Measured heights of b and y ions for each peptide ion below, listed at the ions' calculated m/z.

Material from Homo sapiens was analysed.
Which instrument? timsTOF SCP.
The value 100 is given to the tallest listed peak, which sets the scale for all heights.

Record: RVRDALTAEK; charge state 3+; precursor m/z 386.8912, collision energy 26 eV
264.156 -- 70 (b4++)
299.675 -- 37 (b5++)
347.193 -- 32 (y3)
356.217 -- 58 (b6++)
406.741 -- 97 (b7++)
412.278 -- 19 (b3)
442.259 -- 100 (b8++)
448.240 -- 12 (y4)
501.783 -- 37 (y9++)
506.780 -- 84 (b9++)
527.305 -- 21 (b4)
598.342 -- 14 (b5)
632.361 -- 16 (y6)
711.426 -- 5 (b6)
747.388 -- 16 (y7)
812.474 -- 35 (b7)

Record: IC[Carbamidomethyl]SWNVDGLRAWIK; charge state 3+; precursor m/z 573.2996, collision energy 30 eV
274.122 -- 37 (b2)
422.264 -- 99 (y7++)
446.276 -- 28 (y3)
547.233 -- 60 (b4)
586.333 -- 70 (y10++)
679.372 -- 50 (y11++)
722.888 -- 100 (y12++)
729.851 -- 7 (b12++)
802.904 -- 83 (y13++)
843.520 -- 50 (y7)

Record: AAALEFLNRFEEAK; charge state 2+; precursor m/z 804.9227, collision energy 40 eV
214.119 -- 100 (b3)
218.150 -- 66 (y2)
327.203 -- 66 (b4)
347.193 -- 44 (y3)
456.245 -- 70 (b5)
476.235 -- 44 (y4)
603.314 -- 6 (b6)
623.304 -- 87 (y5)
779.405 -- 31 (y6)
893.448 -- 39 (y7)
986.542 -- 21 (b9)
1006.532 -- 54 (y8)
1153.600 -- 28 (y9)
1282.643 -- 28 (y10)